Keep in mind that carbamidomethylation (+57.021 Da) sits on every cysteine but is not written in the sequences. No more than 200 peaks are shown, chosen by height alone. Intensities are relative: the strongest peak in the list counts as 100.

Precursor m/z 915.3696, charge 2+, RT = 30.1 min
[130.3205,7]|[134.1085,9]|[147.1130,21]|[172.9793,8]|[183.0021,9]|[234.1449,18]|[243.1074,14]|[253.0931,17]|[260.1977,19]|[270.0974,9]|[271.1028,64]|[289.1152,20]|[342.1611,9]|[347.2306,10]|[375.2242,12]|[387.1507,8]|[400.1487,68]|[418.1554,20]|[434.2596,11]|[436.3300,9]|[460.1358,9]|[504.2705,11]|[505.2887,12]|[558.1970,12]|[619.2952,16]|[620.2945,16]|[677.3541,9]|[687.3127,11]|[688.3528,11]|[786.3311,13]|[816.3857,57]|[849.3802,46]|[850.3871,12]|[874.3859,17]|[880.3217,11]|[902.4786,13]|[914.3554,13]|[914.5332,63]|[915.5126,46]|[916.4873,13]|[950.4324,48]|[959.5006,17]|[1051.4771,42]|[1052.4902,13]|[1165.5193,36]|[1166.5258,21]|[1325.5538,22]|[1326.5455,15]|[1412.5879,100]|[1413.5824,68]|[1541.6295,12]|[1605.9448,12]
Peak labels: y1 +K (147.1130), y2 +L (260.1977), y3 +D (375.2242), y4 +E (504.2705), y5 +D (619.2952), y7 +TE (849.3802), y8 +T (950.4324), y9 +T (1051.4771), y10 +N (1165.5193), y11 +C (1325.5538), y12 +S (1412.5879), y13 +E (1541.6295), b3 +[Carbamyl]-GST (289.1152), b4 +E (418.1554), b8 (880.3217), b3-H2O (271.1028), b4-H2O (400.1487), y7 isotope (850.3871), y10 isotope (1166.5258), y12 isotope (1413.5824)
Sequence: [Carbamyl]-GSTESCNTTTEDEDLK
Confidence: 99%
Competing matches: n/a
Modifications: carbamylation on the N-terminus; Mass error: -1.2 ppm; Species: Homo sapiens; Precursor neutral mass: 1828.725 Da; Order not fixed by the main ion series: G1-T3, T10-E11

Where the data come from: The origin of the sample is Homo sapiens. Sample details: strain: U2OS; extract: His10-SUMO-2 conjugate purification (denaturing). The peptides come from proteins digested with trypsin. Fragmentation method: HCD.